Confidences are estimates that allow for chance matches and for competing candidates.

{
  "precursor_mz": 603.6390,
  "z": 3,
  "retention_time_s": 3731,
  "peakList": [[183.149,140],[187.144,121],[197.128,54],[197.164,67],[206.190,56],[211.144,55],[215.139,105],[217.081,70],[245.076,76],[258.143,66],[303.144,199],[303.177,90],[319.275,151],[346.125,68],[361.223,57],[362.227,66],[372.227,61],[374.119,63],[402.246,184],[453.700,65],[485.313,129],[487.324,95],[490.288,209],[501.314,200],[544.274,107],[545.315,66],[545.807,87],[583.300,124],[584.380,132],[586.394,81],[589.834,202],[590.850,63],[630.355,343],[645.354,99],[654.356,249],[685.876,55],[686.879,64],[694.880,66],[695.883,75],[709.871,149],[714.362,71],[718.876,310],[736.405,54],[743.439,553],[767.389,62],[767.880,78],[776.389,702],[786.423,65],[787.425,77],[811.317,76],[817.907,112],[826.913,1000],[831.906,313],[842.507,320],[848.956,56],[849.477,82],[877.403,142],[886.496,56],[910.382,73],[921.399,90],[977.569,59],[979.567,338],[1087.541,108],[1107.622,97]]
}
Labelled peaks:
303.177	y2
402.246	y3
501.314	y4
630.355	y5
743.439	y6
372.227	y6 2+
842.507	y7
979.567	y8
490.288	y8 2+
1107.622	y9
589.834	y10 2+
654.356	y11 2+
718.876	y12 2+
776.389	y13 2+
826.913	y14 2+
258.143	b2
817.907	b14 2+
545.315	y9-H2O 2+
545.807	y9-NH3 2+
645.354	y11-H2O 2+
709.871	y12-H2O 2+
767.389	y13-H2O 2+
767.880	y13-NH3 2+
217.081	int. TD
245.076	int. DE
346.125	int. TDE
374.119	int. DEE
Ranking:
1) [Carbamyl]-LTDEEAQHVLEVVQR 0.99
Molecular formula: C76H125N23O28 | Theoretical neutral mass: 1807.9064 Da | Error: -6.2 ppm | Matched intensity: 63% | Backbone bonds with an ion: 14 of 14 | From protein: Melanophilin (MLPH, Q9BV36) | Neutral mass: 1807.895 Da | Order not shown by the fragments: none

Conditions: This sample is of Homo sapiens origin. Sample details: strain: BT-474; material: cultured breast cancer cells; extract: full proteome, hydrophilic strong anion exchange fractionation; fraction: 18. Digest: trypsin. These are HCD spectra.